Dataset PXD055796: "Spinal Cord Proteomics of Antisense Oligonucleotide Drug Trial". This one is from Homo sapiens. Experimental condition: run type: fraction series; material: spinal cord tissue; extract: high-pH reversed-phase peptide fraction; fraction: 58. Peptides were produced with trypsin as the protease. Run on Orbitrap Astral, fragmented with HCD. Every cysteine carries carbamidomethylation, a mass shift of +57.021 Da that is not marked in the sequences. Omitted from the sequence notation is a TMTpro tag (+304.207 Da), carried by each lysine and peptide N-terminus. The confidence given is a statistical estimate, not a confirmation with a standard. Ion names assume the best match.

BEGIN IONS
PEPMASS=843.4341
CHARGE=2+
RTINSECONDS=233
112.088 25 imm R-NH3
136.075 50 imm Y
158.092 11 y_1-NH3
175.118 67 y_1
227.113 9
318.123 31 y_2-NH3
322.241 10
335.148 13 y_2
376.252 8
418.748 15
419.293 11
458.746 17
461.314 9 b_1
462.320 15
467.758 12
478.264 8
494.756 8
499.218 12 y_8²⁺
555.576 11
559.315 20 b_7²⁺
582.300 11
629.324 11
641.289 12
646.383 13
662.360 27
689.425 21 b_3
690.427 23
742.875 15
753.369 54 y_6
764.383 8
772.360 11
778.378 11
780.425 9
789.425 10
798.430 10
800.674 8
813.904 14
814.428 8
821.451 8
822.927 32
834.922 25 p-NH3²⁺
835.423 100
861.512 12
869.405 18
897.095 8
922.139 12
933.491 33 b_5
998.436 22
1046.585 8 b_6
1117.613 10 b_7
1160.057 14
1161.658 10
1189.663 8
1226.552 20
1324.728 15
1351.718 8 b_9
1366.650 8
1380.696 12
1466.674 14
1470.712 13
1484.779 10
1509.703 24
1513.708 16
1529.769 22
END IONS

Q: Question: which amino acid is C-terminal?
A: R, arginine.

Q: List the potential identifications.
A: RLDEDLAAYCR (prob. 0.99)

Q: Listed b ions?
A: b1, b3, b5, b6, b7 and b9.

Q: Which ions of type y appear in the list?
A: y1, y2, y6 and y8.

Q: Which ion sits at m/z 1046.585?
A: You are looking at b_6 at m/z 1046.585, which corresponds to the first 6 residues (RLDEDL), charge 1+.

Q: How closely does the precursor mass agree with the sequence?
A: The theoretical m/z is 843.4336, which gives an error of +0.5 ppm.